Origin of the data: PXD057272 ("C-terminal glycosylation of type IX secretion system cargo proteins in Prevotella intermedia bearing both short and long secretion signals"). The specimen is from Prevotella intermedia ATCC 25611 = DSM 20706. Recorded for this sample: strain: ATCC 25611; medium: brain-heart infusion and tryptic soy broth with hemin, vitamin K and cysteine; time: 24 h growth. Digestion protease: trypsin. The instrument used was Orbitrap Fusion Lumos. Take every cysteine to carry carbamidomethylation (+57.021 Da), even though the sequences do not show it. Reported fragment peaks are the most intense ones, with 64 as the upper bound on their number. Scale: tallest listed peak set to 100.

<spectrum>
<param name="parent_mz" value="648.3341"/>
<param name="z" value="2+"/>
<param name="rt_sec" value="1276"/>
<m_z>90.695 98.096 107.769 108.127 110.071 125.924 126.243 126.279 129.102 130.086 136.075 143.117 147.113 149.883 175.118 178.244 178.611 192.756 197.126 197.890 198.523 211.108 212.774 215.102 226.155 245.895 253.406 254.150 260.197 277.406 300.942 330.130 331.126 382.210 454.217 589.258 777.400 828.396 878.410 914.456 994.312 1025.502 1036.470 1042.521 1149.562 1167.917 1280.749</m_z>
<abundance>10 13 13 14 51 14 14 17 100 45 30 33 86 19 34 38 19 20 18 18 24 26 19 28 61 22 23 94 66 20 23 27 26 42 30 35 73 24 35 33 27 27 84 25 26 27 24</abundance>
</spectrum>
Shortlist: {"[Delta:H(2)C(2)]-VQQHGTTEEIK": "85%", "other": "15%"}
Modified residues: an acetaldehyde adduct on the N-terminus | Theoretical neutral mass: 1294.6517 Da | Intensity explained: 54% | Bond coverage: 6 of 10 | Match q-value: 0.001
Matched peaks: 98.096 [a1], 110.071 [immonium H], 129.102 [y1-H2O], 130.086 [y1-NH3], 147.113 [y1], 226.155 [a2], 254.150 [b2], 260.197 [y2], 382.210 [b3], 454.217 [b8^2], 777.400 [y7], 914.456 [y8], 1025.502 [y9-NH3], 1036.470 [b9], 1042.521 [y9], 1149.562 [b10]